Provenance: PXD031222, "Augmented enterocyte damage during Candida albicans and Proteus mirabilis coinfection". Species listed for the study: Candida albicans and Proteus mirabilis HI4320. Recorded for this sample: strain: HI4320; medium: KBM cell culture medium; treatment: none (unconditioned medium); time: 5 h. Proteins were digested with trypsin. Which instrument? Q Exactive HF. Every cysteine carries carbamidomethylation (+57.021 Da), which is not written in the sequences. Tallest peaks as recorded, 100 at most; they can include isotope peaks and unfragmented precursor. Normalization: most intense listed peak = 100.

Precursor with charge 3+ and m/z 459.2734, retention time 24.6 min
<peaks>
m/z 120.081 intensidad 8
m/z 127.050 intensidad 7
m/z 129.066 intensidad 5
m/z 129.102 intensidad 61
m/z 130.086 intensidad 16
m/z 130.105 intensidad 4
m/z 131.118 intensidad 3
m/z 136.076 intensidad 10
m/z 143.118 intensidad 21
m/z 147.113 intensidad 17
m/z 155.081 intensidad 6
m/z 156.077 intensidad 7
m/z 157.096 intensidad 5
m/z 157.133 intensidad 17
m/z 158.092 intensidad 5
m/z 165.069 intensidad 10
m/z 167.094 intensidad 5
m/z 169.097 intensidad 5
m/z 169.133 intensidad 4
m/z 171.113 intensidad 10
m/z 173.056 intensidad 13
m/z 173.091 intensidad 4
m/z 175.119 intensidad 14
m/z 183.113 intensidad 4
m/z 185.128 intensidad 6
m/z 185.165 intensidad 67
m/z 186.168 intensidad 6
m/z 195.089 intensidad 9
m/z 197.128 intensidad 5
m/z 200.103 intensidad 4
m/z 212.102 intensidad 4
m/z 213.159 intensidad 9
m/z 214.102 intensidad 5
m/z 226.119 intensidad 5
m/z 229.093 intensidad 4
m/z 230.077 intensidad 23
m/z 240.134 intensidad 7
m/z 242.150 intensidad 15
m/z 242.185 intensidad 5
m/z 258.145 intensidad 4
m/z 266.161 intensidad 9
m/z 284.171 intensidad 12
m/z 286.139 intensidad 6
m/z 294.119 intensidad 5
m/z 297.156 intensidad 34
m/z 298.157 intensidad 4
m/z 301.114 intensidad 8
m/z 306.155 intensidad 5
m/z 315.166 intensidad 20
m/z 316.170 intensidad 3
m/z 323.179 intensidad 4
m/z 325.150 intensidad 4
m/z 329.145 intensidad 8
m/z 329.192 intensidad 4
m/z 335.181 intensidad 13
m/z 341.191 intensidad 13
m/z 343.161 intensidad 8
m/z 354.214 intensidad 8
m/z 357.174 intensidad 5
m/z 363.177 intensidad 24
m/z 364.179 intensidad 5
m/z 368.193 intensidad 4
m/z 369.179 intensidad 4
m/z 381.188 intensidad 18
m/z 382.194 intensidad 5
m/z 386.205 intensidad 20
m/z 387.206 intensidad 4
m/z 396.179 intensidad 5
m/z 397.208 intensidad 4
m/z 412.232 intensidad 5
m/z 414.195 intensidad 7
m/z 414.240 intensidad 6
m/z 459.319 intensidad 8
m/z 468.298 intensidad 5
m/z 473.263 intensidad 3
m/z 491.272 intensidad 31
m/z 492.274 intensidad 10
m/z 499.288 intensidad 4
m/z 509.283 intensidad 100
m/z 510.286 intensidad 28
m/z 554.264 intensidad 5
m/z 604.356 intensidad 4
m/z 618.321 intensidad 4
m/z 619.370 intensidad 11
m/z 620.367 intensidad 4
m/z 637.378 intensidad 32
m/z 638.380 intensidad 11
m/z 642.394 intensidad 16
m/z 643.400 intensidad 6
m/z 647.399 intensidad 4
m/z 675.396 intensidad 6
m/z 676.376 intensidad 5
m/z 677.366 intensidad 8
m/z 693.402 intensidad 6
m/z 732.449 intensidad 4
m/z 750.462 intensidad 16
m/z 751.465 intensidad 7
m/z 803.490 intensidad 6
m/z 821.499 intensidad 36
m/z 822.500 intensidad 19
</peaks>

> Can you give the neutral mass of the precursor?
1374.798 Da = 3 × (m/z − 1.00728).

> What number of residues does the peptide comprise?
14 residues long.

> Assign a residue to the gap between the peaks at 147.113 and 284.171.
The spacing of 137.058 matches histidine (H), whose residue mass is 137.059.

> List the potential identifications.
IVGDGIAIKPAGHK (0.99)

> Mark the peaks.
129.102	y1-H2O
130.086	y1-NH3
130.105	y1-H2O isotope
147.113	y1
185.165	a2
186.168	a2 isotope
213.159	b2
226.119	int PAG
230.077	int GDG
242.150	int GIA
242.185	a3
266.161	y2-H2O
284.171	y2
286.139	int DGI
329.145	int VGDG
341.191	y3
343.161	int GDGI
354.214	int KPAG
357.174	int DGIA
363.177	int PAGH
364.179	int PAGH isotope
412.232	y4
509.283	y5
510.286	y5 isotope
637.378	y6
638.380	y6 isotope
750.462	y7
751.465	y7 isotope
821.499	y8
822.500	y8 isotope

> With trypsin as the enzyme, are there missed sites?
None present.